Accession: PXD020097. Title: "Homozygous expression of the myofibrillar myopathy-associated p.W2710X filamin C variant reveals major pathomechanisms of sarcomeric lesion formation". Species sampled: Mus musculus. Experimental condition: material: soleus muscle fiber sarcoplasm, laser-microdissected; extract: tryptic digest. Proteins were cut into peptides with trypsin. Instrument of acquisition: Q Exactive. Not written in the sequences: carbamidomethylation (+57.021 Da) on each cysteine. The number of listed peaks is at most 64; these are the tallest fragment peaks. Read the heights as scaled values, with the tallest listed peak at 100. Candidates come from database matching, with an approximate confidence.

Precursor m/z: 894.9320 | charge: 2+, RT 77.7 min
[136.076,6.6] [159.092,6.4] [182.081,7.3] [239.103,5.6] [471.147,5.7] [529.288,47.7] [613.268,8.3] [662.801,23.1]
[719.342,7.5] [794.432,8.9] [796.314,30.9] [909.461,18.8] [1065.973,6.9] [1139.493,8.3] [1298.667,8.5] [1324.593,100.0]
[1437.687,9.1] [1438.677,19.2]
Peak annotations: 182.081 (y1), 239.103 (y2), 529.288 (b4), 794.432 (b7), 909.461 (b8), 1324.593 (b13), 662.801 (b13^2), 1437.687 (b14), 719.342 (b14^2), 136.076 (immonium Y), 159.092 (immonium W)
Best hit: VSWRPPADDGGADILGY
Confidence: fairly confident, 90%
Modifications: none | Organism: Mus musculus